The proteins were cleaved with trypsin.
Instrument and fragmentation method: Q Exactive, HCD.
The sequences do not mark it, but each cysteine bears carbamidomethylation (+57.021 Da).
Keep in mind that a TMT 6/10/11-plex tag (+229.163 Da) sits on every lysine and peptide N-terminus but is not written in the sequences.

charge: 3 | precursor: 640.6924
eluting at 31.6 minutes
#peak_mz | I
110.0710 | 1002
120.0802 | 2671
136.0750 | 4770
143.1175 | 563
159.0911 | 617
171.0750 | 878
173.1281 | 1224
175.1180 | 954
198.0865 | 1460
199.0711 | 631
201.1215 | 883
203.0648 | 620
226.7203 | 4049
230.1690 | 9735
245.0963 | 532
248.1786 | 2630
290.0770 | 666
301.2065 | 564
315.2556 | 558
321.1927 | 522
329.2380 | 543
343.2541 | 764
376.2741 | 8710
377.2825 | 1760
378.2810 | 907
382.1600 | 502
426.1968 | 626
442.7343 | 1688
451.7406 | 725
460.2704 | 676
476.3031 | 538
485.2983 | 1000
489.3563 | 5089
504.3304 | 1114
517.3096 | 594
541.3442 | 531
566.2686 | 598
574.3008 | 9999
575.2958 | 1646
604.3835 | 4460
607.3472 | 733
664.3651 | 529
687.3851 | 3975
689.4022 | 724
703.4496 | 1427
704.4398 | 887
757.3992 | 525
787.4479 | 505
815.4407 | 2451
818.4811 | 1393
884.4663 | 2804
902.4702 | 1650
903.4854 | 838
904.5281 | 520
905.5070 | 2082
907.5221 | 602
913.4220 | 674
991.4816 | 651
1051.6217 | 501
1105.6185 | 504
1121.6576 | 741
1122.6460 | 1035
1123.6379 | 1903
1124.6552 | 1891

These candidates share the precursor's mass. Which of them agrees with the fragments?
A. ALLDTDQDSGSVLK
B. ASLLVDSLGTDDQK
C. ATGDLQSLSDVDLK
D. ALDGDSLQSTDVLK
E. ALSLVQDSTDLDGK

C, ATGDLQSLSDVDLK. The b and y ion matches total 3 for A, 3 for B, 12 for C, 4 for D and 2 for E.

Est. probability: 0.99
Matched peaks: internal SL-28 = 173.1281 | internal SL = 201.1215 | internal SD = 203.0648 | cleaved tag = 230.1690 | b1 = 301.2065 | y1 = 376.2741 | y1 13C = 377.2825 | y1 13C2 = 378.2810 | y2 = 489.3563 | b4 = 574.3008 | b4 13C = 575.2958 | y3 = 604.3835 | b5 = 687.3851 | y4 = 703.4496 | a6 = 787.4479 | b6 = 815.4407 | y5 = 818.4811 | b7-18 = 884.4663 | b7 = 902.4702 | b7 13C = 903.4854 | y6 = 905.5070 | y8 = 1105.6185